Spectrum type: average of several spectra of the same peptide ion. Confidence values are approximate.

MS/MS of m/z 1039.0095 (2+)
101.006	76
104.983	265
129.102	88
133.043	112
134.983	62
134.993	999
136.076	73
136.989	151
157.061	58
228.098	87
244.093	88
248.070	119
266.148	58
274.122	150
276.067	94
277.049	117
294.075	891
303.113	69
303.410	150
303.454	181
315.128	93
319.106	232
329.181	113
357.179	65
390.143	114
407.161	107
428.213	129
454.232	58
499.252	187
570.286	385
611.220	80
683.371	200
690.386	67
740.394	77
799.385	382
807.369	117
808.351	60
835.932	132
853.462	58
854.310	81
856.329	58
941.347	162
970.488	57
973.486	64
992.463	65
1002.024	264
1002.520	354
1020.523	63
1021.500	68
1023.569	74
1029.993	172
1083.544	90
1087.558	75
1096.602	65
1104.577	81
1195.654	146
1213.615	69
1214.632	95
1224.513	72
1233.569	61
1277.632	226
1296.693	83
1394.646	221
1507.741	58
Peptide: AGDIAAAIGLKDVTTGDTLC[+57.0215]D
Confidence: firm, 99%
PTMs: carbamidomethylation on C20 | Bond coverage: 13 of 20 | Source protein: Elongation factor G (fusA, P0A6M8) | Protein positions: 379-399
Peak assignments: 294.08 [y2]; 407.16 [y3]; 1394.65 [y13]; 1507.74 [y14]; 244.09 [b3]; 357.18 [b4]; 428.21 [b5]; 499.25 [b6]; 570.29 [b7]; 683.37 [b8]; 740.39 [b9]; 853.46 [b10]; 1096.60 [b12]; 1195.65 [b13]; 1296.69 [b14]; 835.93 [b18 2+]; 276.07 [y2-H2O]; 690.39 [b15-H2O 2+]; 329.18 [a4]; 1029.99 [parent-H2O 2+]; 133.04 [immonium C(cam)]

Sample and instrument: The specimen is from Escherichia coli. Acquired with HCD fragmentation.